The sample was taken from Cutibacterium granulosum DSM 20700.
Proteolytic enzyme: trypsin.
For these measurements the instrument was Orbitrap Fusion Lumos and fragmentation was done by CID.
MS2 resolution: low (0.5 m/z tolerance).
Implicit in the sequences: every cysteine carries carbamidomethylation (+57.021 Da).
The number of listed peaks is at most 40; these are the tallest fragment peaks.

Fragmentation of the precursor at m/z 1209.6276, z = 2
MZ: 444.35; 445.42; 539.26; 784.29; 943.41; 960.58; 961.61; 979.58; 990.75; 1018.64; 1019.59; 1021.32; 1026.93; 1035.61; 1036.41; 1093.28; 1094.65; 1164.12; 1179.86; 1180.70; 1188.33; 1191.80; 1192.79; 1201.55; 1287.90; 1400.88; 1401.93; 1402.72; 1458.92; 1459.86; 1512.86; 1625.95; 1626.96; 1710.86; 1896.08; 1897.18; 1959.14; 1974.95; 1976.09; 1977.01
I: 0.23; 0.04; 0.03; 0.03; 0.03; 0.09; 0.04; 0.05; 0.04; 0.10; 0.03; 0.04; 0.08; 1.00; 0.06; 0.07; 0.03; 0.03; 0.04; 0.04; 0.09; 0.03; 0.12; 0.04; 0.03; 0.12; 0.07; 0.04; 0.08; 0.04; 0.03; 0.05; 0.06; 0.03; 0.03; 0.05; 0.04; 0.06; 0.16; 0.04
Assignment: YADIPSSQRPLTECLKDVVAR, 60% or none of these, 40%
Peak labels: y4 at 444.35, y12 at 1400.88, b9 at 1018.64, y8 at 960.58, b13 at 1458.92, y12 iso1 at 1401.93, b17 at 1974.95, b13 iso1 at 1459.86, y8 iso1 at 961.61, a9 at 990.75, b9 iso1 at 1019.59